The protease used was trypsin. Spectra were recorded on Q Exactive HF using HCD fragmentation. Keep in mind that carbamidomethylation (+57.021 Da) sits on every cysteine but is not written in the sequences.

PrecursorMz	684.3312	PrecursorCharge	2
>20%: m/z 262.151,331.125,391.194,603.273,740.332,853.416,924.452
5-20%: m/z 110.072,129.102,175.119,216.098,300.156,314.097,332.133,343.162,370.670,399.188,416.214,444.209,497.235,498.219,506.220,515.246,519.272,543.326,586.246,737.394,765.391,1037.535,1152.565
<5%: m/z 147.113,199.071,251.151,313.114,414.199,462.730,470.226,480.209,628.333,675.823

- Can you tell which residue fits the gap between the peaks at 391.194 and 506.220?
  The difference is 115.026, which corresponds to aspartate (D), residue mass 115.027.

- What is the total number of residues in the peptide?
  Peptide length = 12 residues.

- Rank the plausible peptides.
  TNDLALHPDESR (99%)

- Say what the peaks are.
  y1	175.119
y2	262.151
y3	391.194
y4	506.220
y5	603.273
y6	740.332
y6++	370.670
y7	853.416
y8	924.452
y8++	462.730
y9	1037.535
y9++	519.272
y10	1152.565
b2	216.098
b3	331.125
b4	444.209
b5	515.246
b6	628.333
b7	765.391
y5-NH3	586.246
b2-NH3	199.071
b3-H2O	313.114
b3-NH3	314.097
b5-H2O	497.235
b5-NH3	498.219
a4	416.214
a7	737.394
p-NH3++	675.823
int. LH	251.151
int. DLA	300.156
int. NDL	343.162
int. NDLA	414.199
imm(H)	110.072

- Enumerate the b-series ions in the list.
  b2, b3, b4, b5, b6 and b7.